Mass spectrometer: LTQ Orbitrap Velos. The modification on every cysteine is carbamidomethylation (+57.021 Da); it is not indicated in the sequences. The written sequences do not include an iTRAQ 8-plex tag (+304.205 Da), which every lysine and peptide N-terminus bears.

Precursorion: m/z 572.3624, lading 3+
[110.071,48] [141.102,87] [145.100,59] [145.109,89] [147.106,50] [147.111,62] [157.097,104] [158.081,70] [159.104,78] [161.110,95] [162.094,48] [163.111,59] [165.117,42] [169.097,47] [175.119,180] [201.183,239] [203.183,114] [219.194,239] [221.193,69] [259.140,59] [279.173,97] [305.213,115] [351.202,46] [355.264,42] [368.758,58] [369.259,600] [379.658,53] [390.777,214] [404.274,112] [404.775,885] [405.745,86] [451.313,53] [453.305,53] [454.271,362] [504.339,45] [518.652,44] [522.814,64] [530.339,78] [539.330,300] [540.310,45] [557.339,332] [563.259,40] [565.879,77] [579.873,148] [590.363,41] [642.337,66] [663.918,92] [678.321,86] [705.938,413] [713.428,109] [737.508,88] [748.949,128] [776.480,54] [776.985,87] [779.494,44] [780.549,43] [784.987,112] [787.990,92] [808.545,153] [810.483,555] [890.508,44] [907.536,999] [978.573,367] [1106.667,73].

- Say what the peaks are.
  y1 +R	175.119
y5	557.339
y5(2+)	279.173
y7 +GV	713.428
y8 +P	810.483
y8(2+)	405.745
y9 +P	907.536
y9(2+)	454.271
y10 +A	978.573
b1 +K	737.508
b1(2+)	369.259
b2 +A	808.545
b2(2+)	404.775
b3(2+) +P	453.305
b5(2+) +PG	530.339
b6(2+) +V	579.873
b8(2+) +PA	663.918
y2-17	259.140
y5-18	539.330
y5-17	540.310
y9-17	890.508
a2	780.549
internal AP-28	141.102
internal GV	157.097
internal AP	169.097
internal PPGV	351.202
whole tag	305.213

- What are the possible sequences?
  KAPPGVPAITR
Assignment confidence: 0.99
Not ruled out: none close

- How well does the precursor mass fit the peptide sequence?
  Theoretical m/z 572.3644; mass error -3.6 ppm.

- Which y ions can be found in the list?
  y1, y5, y7, y8, y9 and y10.

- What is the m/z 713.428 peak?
  Assignment for m/z 713.428: y7, i.e. the last 7 residues (GVPAITR), charge 1+.

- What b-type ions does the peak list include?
  b1, b2, b3, b5, b6 and b8.